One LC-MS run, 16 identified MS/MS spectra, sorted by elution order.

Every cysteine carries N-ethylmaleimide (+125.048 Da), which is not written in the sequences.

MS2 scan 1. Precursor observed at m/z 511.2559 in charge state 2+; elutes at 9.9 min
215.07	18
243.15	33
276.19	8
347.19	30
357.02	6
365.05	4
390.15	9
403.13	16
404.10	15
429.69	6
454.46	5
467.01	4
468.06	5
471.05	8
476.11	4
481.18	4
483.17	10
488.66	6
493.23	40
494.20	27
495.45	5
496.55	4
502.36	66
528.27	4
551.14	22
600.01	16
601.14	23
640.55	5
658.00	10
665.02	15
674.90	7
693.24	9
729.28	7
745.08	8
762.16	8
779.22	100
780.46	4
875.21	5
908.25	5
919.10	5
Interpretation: LENNGFATR - 99%
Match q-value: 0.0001 | Precursor neutral mass: 1020.497 Da
Peak annotations: 215.07 = a2+, 243.15 = b2+, 347.19 = y3+, 357.02 = b3+, 390.15 = y7++, 471.05 = b4+, 476.11 = y4-H2O+, 502.36 = parent-H2O++, 528.27 = b5+, 551.14 = y5+, 658.00 = b6-NH3+, 665.02 = y6+, 729.28 = b7-NH3+, 762.16 = y7-NH3+, 779.22 = y7+, 908.25 = y8+

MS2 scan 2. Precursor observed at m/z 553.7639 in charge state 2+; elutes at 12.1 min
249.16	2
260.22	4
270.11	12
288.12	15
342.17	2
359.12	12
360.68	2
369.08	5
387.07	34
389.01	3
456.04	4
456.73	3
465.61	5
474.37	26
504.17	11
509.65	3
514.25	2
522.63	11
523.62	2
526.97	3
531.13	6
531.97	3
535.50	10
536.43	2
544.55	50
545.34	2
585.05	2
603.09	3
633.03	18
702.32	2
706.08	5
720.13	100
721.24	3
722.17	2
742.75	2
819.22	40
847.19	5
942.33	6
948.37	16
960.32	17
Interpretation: GTEVSEDEIK - 99%
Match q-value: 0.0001 | Precursor neutral mass: 1105.513 Da
Peak annotations: 270.11 = b3-H2O+, 288.12 = b3+, 359.12 = a4+, 369.08 = b4-H2O+, 387.07 = b4+, 389.01 = y3+, 456.04 = b5-H2O+, 474.37 = b5+ or y8++, 504.17 = y4+, 544.55 = parent-H2O++, 585.05 = b6-H2O+, 603.09 = b6+, 633.03 = y5+, 702.32 = y6-H2O+, 720.13 = y6+, 721.24 = y6+ isotope, 819.22 = y7+, 847.19 = b8+, 942.33 = b9-H2O+, 948.37 = y8+, 960.32 = b9+

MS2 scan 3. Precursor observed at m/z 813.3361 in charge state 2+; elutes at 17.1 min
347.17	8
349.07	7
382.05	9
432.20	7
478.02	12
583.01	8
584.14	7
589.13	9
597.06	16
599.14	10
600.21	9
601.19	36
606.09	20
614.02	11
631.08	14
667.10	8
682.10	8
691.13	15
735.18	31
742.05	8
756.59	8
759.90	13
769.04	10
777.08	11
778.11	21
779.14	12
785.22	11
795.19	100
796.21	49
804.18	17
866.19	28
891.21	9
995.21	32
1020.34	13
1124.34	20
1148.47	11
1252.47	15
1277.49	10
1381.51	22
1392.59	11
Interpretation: LMEQEEMEQEDSK - 99%
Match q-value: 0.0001 | Precursor neutral mass: 1624.658 Da
Peak annotations: 349.07 = y3+, 478.02 = y4+, 589.13 = y5-NH3+, 606.09 = y5+, 614.02 = b5-NH3+, 631.08 = b5+, 691.13 = y11++, 735.18 = y6+, 756.59 = y12++, 804.18 = parent-H2O++, 866.19 = y7+, 891.21 = b7+, 995.21 = y8+, 1020.34 = b8+, 1124.34 = y9+, 1148.47 = b9+, 1252.47 = y10+, 1277.49 = b10+, 1381.51 = y11+, 1392.59 = b11+

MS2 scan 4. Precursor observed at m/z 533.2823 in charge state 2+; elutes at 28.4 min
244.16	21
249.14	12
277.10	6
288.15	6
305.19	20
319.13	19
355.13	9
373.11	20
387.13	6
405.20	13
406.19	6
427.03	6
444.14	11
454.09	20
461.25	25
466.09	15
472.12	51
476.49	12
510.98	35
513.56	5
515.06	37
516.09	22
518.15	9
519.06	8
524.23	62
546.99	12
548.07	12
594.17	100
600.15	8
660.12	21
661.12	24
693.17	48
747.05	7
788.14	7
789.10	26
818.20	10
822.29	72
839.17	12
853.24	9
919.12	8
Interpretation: SGVEVGAFATK - 99%
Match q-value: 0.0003 | Precursor neutral mass: 1064.550 Da
Peak annotations: 244.16 = b3+, 319.13 = y3+, 355.13 = b4-H2O+, 373.11 = b4+, 444.14 = a5+, 454.09 = b5-H2O+, 461.25 = y9++, 466.09 = y4+, 472.12 = b5+, 524.23 = parent-H2O++, 594.17 = y6+, 600.15 = b7+, 693.17 = y7+, 747.05 = b8+, 818.20 = b9+, 822.29 = y8+

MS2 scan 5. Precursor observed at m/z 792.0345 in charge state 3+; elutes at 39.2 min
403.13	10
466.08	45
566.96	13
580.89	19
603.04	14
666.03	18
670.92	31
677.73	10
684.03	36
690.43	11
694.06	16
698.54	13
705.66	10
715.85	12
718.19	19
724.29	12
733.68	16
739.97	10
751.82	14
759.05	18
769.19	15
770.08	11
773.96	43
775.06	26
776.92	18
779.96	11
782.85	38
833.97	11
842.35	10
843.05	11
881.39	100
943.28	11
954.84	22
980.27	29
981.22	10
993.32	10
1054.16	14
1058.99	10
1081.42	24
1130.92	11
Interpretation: VGTMTTVHGYTGDQMTLDGPHR - 90%
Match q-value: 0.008 | Precursor neutral mass: 2373.082 Da
Peak annotations: 466.08 = y4+, 580.89 = y5+, 603.04 = b12++, 694.06 = y6+, 739.97 = y20+++, 759.05 = y21+++, 773.96 = y14++, 843.05 = y15++, 954.84 = b18++, 993.32 = y18++, 1054.16 = y9+, 1058.99 = y19++

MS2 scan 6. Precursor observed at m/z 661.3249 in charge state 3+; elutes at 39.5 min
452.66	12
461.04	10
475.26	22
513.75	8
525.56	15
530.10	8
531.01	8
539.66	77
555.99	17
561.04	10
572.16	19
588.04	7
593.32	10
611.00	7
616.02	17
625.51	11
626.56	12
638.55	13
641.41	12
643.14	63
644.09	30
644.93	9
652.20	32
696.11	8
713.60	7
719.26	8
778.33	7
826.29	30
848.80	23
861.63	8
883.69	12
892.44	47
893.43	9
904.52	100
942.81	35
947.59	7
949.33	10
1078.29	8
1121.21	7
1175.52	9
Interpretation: PTNNEQQHEPLTFDAIK - 99%
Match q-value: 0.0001 | Precursor neutral mass: 1980.953 Da
Peak annotations: 452.66 = y8++, 475.26 = b8++, 539.66 = b9++, 593.32 = y5+, 778.33 = y13++, 826.29 = b14++, 892.44 = y15++, 904.52 = y8+, 942.81 = y16++, 949.33 = b8+, 1175.52 = b10+

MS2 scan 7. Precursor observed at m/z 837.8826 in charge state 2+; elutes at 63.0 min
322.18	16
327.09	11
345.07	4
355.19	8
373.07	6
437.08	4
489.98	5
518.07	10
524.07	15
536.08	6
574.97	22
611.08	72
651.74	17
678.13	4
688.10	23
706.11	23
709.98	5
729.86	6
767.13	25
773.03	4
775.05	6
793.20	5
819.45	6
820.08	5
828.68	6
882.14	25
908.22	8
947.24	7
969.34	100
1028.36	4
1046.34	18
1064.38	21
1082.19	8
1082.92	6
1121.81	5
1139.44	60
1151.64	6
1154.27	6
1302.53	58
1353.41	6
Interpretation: ESGVYGLSDGVSSDFR - 99%
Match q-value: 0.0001 | Precursor neutral mass: 1673.751 Da
Peak annotations: 322.18 = y2+, 345.07 = a4+, 355.19 = b4-H2O+, 373.07 = b4+, 437.08 = y3+, 518.07 = b5-H2O+, 524.07 = y4+, 536.08 = b5+, 574.97 = b6-H2O+, 611.08 = y5+, 651.74 = y12++, 678.13 = a7+, 688.10 = b7-H2O+, 706.11 = b7+, 709.98 = y6+, 729.86 = y14++, 767.13 = y7+, 775.05 = b8-H2O+, 793.20 = b8+, 828.68 = parent-H2O++, 882.14 = y8+, 908.22 = b9+, 947.24 = b10-H2O+, 969.34 = y9+, 1046.34 = b11-H2O+, 1064.38 = b11+, 1082.19 = y10+, 1139.44 = y11+, 1302.53 = y12+, 1353.41 = b14+

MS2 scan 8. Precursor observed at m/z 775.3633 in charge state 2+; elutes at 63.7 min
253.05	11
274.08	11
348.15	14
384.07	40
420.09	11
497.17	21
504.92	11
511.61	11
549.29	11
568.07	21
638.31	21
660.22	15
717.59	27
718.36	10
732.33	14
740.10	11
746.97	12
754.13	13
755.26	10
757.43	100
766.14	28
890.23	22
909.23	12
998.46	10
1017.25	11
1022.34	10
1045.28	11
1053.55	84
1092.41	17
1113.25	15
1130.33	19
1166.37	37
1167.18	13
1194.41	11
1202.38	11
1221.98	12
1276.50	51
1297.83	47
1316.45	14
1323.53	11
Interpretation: DHMIYDELIGESK - 99%
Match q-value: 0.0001 | Precursor neutral mass: 1548.712 Da
Peak annotations: 253.05 = b2+, 384.07 = b3+, 420.09 = y4+, 497.17 = b4+, 660.22 = b5+, 757.43 = b6-H2O+ or y7-H2O+, 766.14 = parent-H2O++, 890.23 = y8+, 1017.25 = b8+, 1053.55 = y9+, 1130.33 = b9+, 1166.37 = y10+, 1167.18 = y10+ isotope, 1297.83 = y11+, 1316.45 = b11+

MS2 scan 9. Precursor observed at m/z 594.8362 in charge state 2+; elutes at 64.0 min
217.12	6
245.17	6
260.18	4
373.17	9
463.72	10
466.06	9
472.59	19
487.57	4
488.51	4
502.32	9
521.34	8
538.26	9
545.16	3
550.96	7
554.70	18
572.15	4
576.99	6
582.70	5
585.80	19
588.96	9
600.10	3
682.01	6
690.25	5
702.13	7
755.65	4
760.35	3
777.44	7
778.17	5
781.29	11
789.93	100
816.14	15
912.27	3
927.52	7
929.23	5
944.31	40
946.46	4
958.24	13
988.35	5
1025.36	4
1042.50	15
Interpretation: IMQNLSEIIK - 99%
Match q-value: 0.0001 | Precursor neutral mass: 1187.658 Da
Peak annotations: 217.12 = a2+, 245.17 = b2+, 260.18 = y2+, 373.17 = y3+, 463.72 = y8-H2O++, 472.59 = y8++, 502.32 = y4+, 538.26 = y9++, 585.80 = parent-H2O++, 588.96 = y5+, 600.10 = b5+, 702.13 = y6+, 816.14 = b7+ or y7+, 912.27 = b8-NH3+, 929.23 = b8+, 944.31 = y8+, 1025.36 = b9-NH3+, 1042.50 = b9+

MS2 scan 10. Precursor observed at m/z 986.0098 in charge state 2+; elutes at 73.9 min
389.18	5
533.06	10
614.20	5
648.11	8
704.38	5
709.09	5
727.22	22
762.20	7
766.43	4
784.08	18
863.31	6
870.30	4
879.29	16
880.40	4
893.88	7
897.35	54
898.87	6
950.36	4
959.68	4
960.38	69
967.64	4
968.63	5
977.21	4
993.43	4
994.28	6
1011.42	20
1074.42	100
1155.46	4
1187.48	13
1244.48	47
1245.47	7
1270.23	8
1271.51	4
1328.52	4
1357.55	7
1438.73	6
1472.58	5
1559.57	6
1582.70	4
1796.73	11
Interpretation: AIQVSDLGINPTNDGSTIR - 99%
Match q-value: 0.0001 | Precursor neutral mass: 1970.005 Da
Peak annotations: 389.18 = y3+, 533.06 = y5+, 614.20 = b6+, 648.11 = y6+, 727.22 = b7+, 762.20 = y7+, 784.08 = b8+, 863.31 = y8+, 879.29 = b9-H2O+, 893.88 = y17++, 897.35 = b9+, 950.36 = y18++, 960.38 = y9+, 993.43 = b10-H2O+, 994.28 = b10-NH3+, 1011.42 = b10+, 1074.42 = y10+, 1187.48 = y11+, 1244.48 = y12+, 1245.47 = y12+ isotope, 1357.55 = y13+, 1438.73 = b14+, 1472.58 = y14+, 1559.57 = y15+, 1582.70 = b16+, 1796.73 = b18+

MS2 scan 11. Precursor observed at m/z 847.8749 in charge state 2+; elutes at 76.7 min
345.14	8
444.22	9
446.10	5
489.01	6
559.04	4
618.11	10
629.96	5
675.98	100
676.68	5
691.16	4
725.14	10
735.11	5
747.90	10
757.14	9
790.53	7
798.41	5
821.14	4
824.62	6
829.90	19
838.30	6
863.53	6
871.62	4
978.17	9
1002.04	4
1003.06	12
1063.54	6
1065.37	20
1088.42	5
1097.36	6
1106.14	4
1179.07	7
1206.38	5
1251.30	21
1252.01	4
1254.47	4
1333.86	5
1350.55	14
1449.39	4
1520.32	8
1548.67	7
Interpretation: NMVVWSDGGMEQWR - 99%
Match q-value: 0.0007 | Precursor neutral mass: 1693.735 Da
Peak annotations: 345.14 = b3+, 444.22 = b4+, 489.01 = y3+, 618.11 = y4+, 675.98 = y11++, 725.14 = y12++, 978.17 = y8+, 1065.37 = y9+, 1206.38 = b11+, 1251.30 = y10+, 1350.55 = y11+, 1449.39 = y12+, 1520.32 = b13+

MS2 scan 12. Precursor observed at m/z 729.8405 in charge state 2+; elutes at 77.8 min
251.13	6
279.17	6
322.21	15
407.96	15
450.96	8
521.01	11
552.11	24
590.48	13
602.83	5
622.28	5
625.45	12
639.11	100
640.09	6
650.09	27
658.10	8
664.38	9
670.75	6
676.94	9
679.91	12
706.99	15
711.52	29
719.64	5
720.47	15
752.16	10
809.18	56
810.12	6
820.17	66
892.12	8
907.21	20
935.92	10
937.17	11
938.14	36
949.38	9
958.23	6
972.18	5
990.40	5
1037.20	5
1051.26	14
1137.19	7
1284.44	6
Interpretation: DYELEGISTEFR - 99%
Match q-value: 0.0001 | Precursor neutral mass: 1457.666 Da
Peak annotations: 407.96 = b3+, 450.96 = y3+, 521.01 = b4+, 552.11 = y4+, 590.48 = y10++, 639.11 = y5+, 640.09 = y5+ isotope, 650.09 = b5+, 706.99 = b6+, 720.47 = parent-H2O++, 752.16 = y6+, 809.18 = y7+, 810.12 = y7+ isotope, 820.17 = b7+, 907.21 = b8+, 938.14 = y8+, 990.40 = b9-H2O+, 1051.26 = y9+, 1137.19 = b10+, 1284.44 = b11+

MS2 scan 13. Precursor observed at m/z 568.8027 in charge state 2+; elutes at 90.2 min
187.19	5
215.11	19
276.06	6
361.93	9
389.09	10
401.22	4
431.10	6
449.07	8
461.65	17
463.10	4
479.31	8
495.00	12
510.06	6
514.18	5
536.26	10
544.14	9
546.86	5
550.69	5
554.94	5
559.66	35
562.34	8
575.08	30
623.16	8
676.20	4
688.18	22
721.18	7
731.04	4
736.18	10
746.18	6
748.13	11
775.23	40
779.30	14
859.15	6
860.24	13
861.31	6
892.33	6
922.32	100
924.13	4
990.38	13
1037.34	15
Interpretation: VDFSLWIEK - 99%
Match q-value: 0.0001 | Precursor neutral mass: 1135.591 Da
Peak annotations: 215.11 = b2+, 276.06 = y2+, 361.93 = b3+, 389.09 = y3+, 431.10 = b4-H2O+, 449.07 = b4+, 461.65 = y7++, 510.06 = y8-H2O++, 544.14 = b5-H2O+, 559.66 = parent-H2O++, 562.34 = b5+, 575.08 = y4+, 688.18 = y5+, 748.13 = b6+, 775.23 = y6+, 922.32 = y7+, 990.38 = b8+, 1037.34 = y8+

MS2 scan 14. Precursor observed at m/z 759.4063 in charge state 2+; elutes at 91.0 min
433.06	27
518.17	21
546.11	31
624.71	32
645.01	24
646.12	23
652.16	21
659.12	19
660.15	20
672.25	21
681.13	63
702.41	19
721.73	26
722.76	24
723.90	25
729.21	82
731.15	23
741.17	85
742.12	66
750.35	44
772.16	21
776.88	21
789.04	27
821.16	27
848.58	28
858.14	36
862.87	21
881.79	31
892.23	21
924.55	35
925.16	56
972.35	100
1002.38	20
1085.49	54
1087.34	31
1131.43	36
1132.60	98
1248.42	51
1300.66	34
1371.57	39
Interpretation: GVIYLNEGCIIAK - 99%
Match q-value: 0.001 | Precursor neutral mass: 1516.798 Da
Peak annotations: 433.06 = b4+, 518.17 = a5+, 546.11 = b5+, 624.71 = y10++, 660.15 = b6+, 672.25 = y5+, 681.13 = y11++, 721.73 = y12-H2O++, 729.21 = y6+, 750.35 = parent-H2O++, 772.16 = b7-NH3+, 858.14 = y7+, 972.35 = y8+, 1085.49 = y9+, 1248.42 = y10+, 1371.57 = b12+

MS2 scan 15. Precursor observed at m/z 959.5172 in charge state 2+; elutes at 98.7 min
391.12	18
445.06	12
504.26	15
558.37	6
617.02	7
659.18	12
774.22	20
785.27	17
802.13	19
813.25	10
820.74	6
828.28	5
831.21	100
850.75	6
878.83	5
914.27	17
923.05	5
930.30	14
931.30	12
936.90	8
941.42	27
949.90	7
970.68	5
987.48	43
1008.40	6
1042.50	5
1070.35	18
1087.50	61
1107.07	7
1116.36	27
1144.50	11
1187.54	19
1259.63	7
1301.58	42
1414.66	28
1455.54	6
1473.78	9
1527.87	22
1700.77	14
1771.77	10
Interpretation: NYIIINAEGVGDTINLAK - 99%
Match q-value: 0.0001 | Precursor neutral mass: 1917.020 Da
Peak annotations: 391.12 = b3+, 445.06 = y4+, 504.26 = b4+, 558.37 = y5+, 617.02 = b5+, 659.18 = y6+, 774.22 = y7+, 785.27 = b7-NH3+, 802.13 = b7+, 813.25 = y8-H2O+, 820.74 = y16++, 831.21 = y8+, 914.27 = b8-NH3+, 930.30 = y9+, 987.48 = y10+, 1070.35 = b10-NH3+, 1087.50 = b10+, 1116.36 = y11+, 1144.50 = b11+, 1187.54 = y12+, 1259.63 = b12+, 1301.58 = y13+, 1414.66 = y14+, 1455.54 = b14-H2O+, 1473.78 = b14+, 1527.87 = y15+, 1700.77 = b16+, 1771.77 = b17+

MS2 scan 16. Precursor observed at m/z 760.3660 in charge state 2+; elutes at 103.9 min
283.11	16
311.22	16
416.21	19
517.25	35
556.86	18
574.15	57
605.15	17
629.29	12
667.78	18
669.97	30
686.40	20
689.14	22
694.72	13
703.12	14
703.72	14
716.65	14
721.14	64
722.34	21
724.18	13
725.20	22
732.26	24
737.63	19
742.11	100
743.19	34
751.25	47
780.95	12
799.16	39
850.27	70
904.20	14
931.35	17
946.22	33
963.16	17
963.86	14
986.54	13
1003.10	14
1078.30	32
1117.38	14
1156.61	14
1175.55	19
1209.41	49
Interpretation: FYMDLEFGTAGLR - 99%
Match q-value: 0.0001 | Precursor neutral mass: 1518.717 Da
Peak annotations: 283.11 = a2+, 416.21 = y4+, 517.25 = y5+, 556.86 = b4+, 574.15 = y6+, 605.15 = y11++, 669.97 = b5+, 721.14 = y7+, 751.25 = parent-H2O++, 799.16 = b6+, 850.27 = y8+, 946.22 = b7+, 963.16 = y9+, 1003.10 = b8+, 1078.30 = y10+, 1175.55 = b10+, 1209.41 = y11+

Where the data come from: The digest was prepared with trypsin. Run on Orbitrap Fusion Lumos, fragmented with CID. Expect fragment mass errors of up to 0.5 m/z.